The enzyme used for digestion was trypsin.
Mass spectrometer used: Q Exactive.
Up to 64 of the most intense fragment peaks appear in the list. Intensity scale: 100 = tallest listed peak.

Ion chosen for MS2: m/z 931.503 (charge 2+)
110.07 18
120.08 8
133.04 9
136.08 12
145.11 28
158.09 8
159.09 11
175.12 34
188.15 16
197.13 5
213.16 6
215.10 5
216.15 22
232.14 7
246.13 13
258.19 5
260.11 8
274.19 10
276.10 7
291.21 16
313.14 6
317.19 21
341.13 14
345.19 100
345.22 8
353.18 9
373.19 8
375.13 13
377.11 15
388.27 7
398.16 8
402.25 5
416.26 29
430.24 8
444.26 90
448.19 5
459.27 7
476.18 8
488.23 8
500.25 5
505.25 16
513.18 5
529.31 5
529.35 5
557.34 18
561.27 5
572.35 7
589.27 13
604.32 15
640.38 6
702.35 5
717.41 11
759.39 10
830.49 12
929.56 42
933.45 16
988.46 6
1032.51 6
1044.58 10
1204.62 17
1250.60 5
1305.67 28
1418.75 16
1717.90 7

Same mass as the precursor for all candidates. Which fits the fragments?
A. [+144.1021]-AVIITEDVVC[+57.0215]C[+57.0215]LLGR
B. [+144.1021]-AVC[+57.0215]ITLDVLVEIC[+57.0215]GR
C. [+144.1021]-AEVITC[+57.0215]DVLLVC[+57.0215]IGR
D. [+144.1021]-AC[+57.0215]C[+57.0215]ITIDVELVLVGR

C. b and y ions matched to peaks: 4 for A, 4 for B, 18 for C and 3 for D.

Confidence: 0.99
Assignments:
175.12: y1
232.14: y2
345.22: y3
505.25: y4
604.32: y5
717.41: y6
830.49: y7
929.56: y8
1044.58: y9
1204.62: y10
1305.67: y11
1418.75: y12
216.15: b1
345.19: b2
444.26: b3
557.34: b4
933.45: b7
1032.51: b8
158.09: y1-NH3
488.23: y4-NH3
640.38: b5-H2O
188.15: a1
317.19: a2
416.26: a3
529.35: a4
213.16: internal-VI
215.10: internal-DV
260.11: internal-VC[+57.0215]
373.19: internal-LVC[+57.0215]
375.13: internal-C[+57.0215]DV
377.11: internal-TC[+57.0215]D
476.18: internal-TC[+57.0215]DV
133.04: immonium C(cam)
145.11: whole tag